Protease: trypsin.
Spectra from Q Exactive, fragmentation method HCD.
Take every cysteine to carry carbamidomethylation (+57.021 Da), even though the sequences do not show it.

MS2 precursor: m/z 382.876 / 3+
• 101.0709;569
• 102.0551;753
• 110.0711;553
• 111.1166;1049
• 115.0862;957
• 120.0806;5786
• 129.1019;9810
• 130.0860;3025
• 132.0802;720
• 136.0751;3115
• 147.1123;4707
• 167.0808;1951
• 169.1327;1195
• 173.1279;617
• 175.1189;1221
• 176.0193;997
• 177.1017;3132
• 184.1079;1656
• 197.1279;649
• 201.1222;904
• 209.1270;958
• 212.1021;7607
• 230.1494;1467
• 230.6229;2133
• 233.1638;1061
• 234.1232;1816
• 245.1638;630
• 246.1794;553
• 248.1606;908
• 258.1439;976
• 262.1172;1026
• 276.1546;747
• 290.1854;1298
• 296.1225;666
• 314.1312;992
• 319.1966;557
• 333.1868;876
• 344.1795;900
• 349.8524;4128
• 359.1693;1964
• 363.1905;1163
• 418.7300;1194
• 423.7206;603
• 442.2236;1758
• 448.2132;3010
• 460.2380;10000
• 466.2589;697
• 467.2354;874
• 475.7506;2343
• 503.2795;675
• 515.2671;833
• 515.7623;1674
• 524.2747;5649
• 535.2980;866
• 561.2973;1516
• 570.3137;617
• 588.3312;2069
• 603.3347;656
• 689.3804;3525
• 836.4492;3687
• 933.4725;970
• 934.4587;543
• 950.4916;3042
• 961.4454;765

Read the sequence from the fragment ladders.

The precursor's neutral mass is 1145.606 Da, given m/z 382.876 and charge 3+.

y ladder, read from the C-terminal end, beginning with water plus a proton (19.018):
y1 147.1123: +128.0945 = K
y2 276.1546: +129.0423 = E
y3 363.1905: +87.0359 = S
y4 460.2380: +97.0475 = P
y5 588.3312: +128.0932 = K
y6 689.3804: +101.0492 = T
y7 836.4492: +147.0688 = F
y8 950.4916: +114.0424 = N
Remainder from the last y ion to MH+: 196.12 = a gap that may be P + V (this step gives no order)

The steps fix [196.12]NFTKPSEK, where a mass stands for residues that they leave open.

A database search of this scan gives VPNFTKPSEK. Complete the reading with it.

- VP: calculated 196.121, observed 196.12
Peptide mass: 1145.608 Da (calculated).

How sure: high, 99%
Fragment assignments: immonium E at 102.0551; immonium F at 120.0806; y(1)-H2O at 129.1019; y(1)-NH3 at 130.0860; y(1) at 147.1123; a(2) at 169.1327; internal PN-CO at 184.1079; b(2) at 197.1279; internal PN at 212.1021; internal TK at 230.1494; y(4)²⁺ at 230.6229; internal NF-CO at 234.1232; y(2)-H2O at 258.1439; internal NF at 262.1172; y(2) at 276.1546; internal PSE-H2O at 296.1225; internal PSE at 314.1312; y(9)³⁺ at 349.8524; internal PNF at 359.1693; y(3) at 363.1905; y(7)²⁺ at 418.7300; y(4)-H2O at 442.2236; y(4) at 460.2380; y(8)-NH3²⁺ at 467.2354; y(8)²⁺ at 475.7506; y(9)-H2O²⁺ at 515.2671; y(9)-NH3²⁺ at 515.7623; y(9)²⁺ at 524.2747; y(5) at 588.3312; y(6) at 689.3804; y(7) at 836.4492; y(8)-NH3 at 933.4725; y(8) at 950.4916